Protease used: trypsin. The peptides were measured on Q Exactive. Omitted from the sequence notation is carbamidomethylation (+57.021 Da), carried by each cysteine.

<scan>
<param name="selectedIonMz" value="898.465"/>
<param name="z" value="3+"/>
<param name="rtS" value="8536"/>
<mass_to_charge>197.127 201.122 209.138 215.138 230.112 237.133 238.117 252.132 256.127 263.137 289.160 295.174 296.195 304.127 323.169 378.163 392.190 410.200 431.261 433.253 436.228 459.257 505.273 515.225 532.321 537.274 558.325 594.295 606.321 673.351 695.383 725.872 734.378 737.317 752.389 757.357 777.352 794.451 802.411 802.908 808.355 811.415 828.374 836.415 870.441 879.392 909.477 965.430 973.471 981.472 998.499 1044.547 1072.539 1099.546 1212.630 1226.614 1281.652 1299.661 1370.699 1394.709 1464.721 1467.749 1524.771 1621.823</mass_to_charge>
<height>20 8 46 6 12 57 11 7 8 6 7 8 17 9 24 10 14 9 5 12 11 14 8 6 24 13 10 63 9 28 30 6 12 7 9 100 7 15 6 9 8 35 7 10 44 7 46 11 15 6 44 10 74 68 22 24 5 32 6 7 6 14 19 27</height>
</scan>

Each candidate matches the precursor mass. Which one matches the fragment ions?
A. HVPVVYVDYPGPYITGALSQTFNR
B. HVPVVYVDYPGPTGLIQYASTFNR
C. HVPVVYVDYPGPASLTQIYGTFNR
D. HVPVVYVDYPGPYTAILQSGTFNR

Answer: C
b and y ions matched: 17 for A, 19 for B, 25 for C and 18 for D.

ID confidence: 99%
Fragment matches:
197.13	int(VP)
201.12	int(SL)
209.14	a2
215.14	int(LT)
230.11	int(TQ)
237.13	b2
238.12	int(PAS-18)
252.13	int(PGP)
256.13	int(PAS)
263.14	int(VY)
289.16	y2
296.20	int(VPV)
323.17	int(PGPA)
378.16	int(YVD)
410.20	int(PGPAS)
433.25	b4
436.23	y3
459.26	int(PVVY)
532.32	b5
537.27	y4
558.33	int(PVVYV)
594.30	y5
673.35	int(PVVYVD)
695.38	b6
725.87	y13-17^2+
734.38	y13^2+
757.36	y6
794.45	b7
802.41	y15-18^2+
802.91	y15-17^2+
811.42	y15^2+
870.44	y7
909.48	b8
981.47	y8-17
998.50	y8
1044.55	a9
1072.54	b9
1099.55	y9
1212.63	y10
1226.61	b11
1281.65	y11-18
1299.66	y11
1370.70	y12
1394.71	b13
1467.75	y13
1524.77	y14
1621.82	y15